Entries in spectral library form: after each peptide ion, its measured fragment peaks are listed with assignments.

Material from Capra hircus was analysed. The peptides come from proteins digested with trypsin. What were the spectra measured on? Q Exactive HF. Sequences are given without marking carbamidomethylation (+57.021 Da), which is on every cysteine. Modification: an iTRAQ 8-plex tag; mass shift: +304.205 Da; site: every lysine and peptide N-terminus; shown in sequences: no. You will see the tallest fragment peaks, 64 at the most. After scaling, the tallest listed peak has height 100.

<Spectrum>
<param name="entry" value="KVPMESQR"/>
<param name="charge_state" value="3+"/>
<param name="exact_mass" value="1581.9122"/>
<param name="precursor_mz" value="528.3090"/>
<mz>101.071 110.071 112.087 139.086 141.091 143.111 145.100 147.109 149.116 153.103 157.097 158.092 159.104 163.111 165.118 175.119 201.106 201.183 203.183 205.190 216.098 219.192 221.193 223.201 229.101 269.126 286.153 304.228 305.208 322.235 355.259 358.144 362.230 368.758 369.257 373.184 388.282 390.210 404.794 418.792 431.252 433.304 445.176 468.291 519.248 519.333 557.792 595.410 639.857 640.351 650.295 679.386 711.902 720.906 729.335 730.320 737.505 747.345 846.415 856.401 974.517 1060.520 1136.618 1278.713</mz>
<intensity>5 8 11 8 11 9 24 18 6 9 6 8 13 17 5 43 12 37 21 14 6 17 8 8 13 6 7 7 16 7 11 11 7 13 100 6 8 19 21 26 5 6 5 6 9 6 9 6 12 4 13 10 6 6 5 13 4 90 25 7 13 4 5 9</intensity>
<assignment>"Q immonium" "" "R-NH3 immonium" "" "" "" "" "" "" "" "" "y1-NH3" "" "" "" "y1" "PM-CO internal" "" "" "" "SQ internal" "" "" "" "PM internal" "" "y2-NH3" "" "" "" "" "PME internal" "" "" "b1++" "y3-NH3" "" "y3" "" "b2++" "" "" "PMES internal" "" "y4" "" "" "" "" "" "y5" "" "" "" "y6-H2O" "y6-NH3" "b1" "y6" "y7" "" "" "" "" ""</assignment>
</Spectrum>
ID confidence: 99%

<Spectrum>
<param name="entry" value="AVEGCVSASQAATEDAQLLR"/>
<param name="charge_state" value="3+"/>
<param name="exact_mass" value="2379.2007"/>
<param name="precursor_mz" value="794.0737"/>
<mz>101.071 102.055 105.066 110.071 131.082 133.043 147.109 158.093 159.077 169.097 175.119 199.108 200.102 201.183 203.184 216.098 219.192 227.423 228.097 271.176 287.136 288.203 302.682 305.210 313.188 315.131 319.190 329.129 331.195 339.707 365.704 376.246 401.289 411.208 415.241 447.319 475.314 495.254 504.257 529.344 582.802 600.383 604.357 661.376 678.405 682.838 715.410 730.399 821.410 844.457 892.481 920.476 945.498 989.499 998.528 1007.506 1016.538 1060.534 1078.543 1087.579 1147.573 1165.573 1215.637 1302.668</mz>
<intensity>30 10 11 10 14 28 11 10 17 14 56 11 19 10 8 28 9 23 9 8 16 19 10 10 8 9 9 10 13 18 15 72 15 15 10 11 76 14 18 14 8 84 64 53 8 10 41 50 100 36 10 36 58 34 15 22 78 9 16 53 14 10 11 14</intensity>
<assignment>"Q immonium" "E immonium" "" "" "SA-CO internal" "C(cam) immonium" "" "y1-NH3" "SA internal" "" "y1" "" "QA internal" "" "" "SQ internal" "" "" "" "y2-NH3" "ASQ internal" "y2" "" "whole tag" "AQL internal" "DAQ internal" "" "" "" "" "" "b1" "y3" "" "" "a2" "b2" "" "" "y4" "" "y5" "b3" "b4" "" "" "y6" "" "b5" "y7" "a6" "b6" "y8" "b7-H2O" "y9-H2O" "b7" "y9" "b8-H2O" "b8" "y10" "b9-H2O" "b9" "y11" "y12"</assignment>
</Spectrum>
ID confidence: 99%

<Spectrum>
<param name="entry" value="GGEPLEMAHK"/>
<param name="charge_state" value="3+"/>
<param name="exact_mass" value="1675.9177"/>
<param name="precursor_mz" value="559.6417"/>
<mz>101.071 102.055 104.053 110.071 112.087 128.060 130.087 136.076 139.087 141.094 143.108 145.101 147.109 149.117 153.109 157.097 158.093 159.104 163.097 163.112 165.118 171.289 175.119 183.151 201.183 202.180 203.183 205.190 211.145 219.193 221.195 223.202 227.416 229.126 272.171 294.689 305.209 323.221 362.232 370.209 376.248 440.274 451.313 470.268 474.297 520.303 548.295 549.290 553.344 588.377 646.426 659.415 708.102 728.427 758.436 814.449 815.470 887.473 899.484 971.555 973.574 976.555 1319.522 1498.791</mz>
<intensity>13 32 15 100 9 6 8 12 11 21 8 17 27 15 11 13 11 14 9 12 14 6 42 6 47 8 35 20 8 30 21 15 8 7 8 33 22 15 15 13 12 8 47 7 6 11 62 8 9 21 8 11 6 7 19 30 44 24 7 10 16 13 7 7</intensity>
<assignment>"" "E immonium" "M immonium" "H immonium" "" "" "" "" "" "" "" "" "" "" "" "" "" "" "" "" "" "" "" "" "" "" "" "" "" "" "" "" "" "" "" "y2++" "whole tag" "" "b1" "" "" "" "y1" "" "" "a3" "b3" "" "" "y2" "" "y3" "" "" "b5" "" "" "b6" "" "" "" "" "" ""</assignment>
</Spectrum>
ID confidence: 99%